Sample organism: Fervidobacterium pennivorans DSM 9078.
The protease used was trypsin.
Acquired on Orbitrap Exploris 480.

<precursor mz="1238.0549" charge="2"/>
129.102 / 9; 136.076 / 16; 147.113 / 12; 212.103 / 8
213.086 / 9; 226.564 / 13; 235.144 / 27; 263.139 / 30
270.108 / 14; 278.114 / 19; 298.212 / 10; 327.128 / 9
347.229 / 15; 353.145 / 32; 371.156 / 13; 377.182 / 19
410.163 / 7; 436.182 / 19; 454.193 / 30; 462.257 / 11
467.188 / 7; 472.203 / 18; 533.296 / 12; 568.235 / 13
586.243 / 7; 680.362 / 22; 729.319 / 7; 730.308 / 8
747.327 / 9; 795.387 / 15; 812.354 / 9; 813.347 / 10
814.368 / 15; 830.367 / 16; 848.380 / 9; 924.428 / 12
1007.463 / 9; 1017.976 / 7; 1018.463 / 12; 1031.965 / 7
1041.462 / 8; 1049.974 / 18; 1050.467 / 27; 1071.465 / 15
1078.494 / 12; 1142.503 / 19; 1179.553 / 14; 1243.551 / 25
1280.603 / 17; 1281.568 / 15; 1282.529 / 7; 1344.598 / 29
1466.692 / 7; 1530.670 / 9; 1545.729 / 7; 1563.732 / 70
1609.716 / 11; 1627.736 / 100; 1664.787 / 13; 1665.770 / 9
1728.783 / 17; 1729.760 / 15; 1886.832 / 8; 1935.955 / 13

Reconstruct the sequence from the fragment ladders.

The 2+ precursor ion, m/z 1238.0549, has neutral mass 2474.095 Da.

Beginning at water plus a proton (19.018), read the y ions from the C-terminus:
y1 147.113: +128.095 = K
y3 347.229: +200.116 = a gap that fits L/I + S, or T + V (order open)
y4 462.257: +115.028 = D
y5 533.296: +71.039 = A
y6 680.362: +147.066 = F
y7 795.387: +115.025 = D
y8 924.428: +129.041 = E
y9 1071.465: +147.037 = M(+15.99)
y10 1142.503: +71.038 = A
y11 1243.551: +101.048 = T
y12 1344.598: +101.047 = T
y13 1530.670: +186.072 = W
y14 1627.736: +97.066 = P
y15 1728.783: +101.047 = T
Gap from the last y ion to MH+: 746.32 = a gap, left open

From the N-terminus, the b series, with one proton (1.007) as its origin:
b2 263.139: +262.132 = a gap that fits V + Y (order open)
b3 377.182: +114.043 = N
b? 747.327: +370.145 = a gap, left open
b? 848.380: +101.053 = T

These singly charged ions give only part of the sequence: (262.132 Da)N(370.145 Da)TPWTTAM[+15.9949]EDFAD(200.116 Da)K.

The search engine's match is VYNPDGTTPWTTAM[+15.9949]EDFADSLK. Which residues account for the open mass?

262.132 = VY (calculated 262.132)
370.145 = PDGT (calculated 370.149)
200.116 = SL (calculated 200.116)
The peptide's calculated mass is 2474.095 Da.

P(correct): 99%
Peaks accounted for:
129.102  y1-H2O
136.076  Imm-Y
147.113  y1
212.103  int NP
213.086  int PD
235.144  a2
263.139  b2
270.108  int PDG
278.114  int YN
327.128  int NPD
347.229  y3
371.156  int PDGT
377.182  b3
462.257  y4
472.203  int PDGTT
533.296  y5
680.362  y6
729.319  b7-H2O
730.308  b7-NH3
747.327  b7
795.387  y7
814.368  y14²⁺
830.367  b8-H2O
848.380  b8
924.428  y8
1007.463  y9-CH4SO
1041.462  y19-NH3²⁺
1049.974  y19²⁺
1050.467  y19²⁺ isotope
1071.465  y9
1142.503  y10
1179.553  y11-CH4SO
1243.551  y11
1280.603  y12-CH4SO
1344.598  y12
1530.670  y13
1563.732  y14-CH4SO
1609.716  y14-H2O
1627.736  y14
1664.787  y15-CH4SO
1728.783  y15
1886.832  y17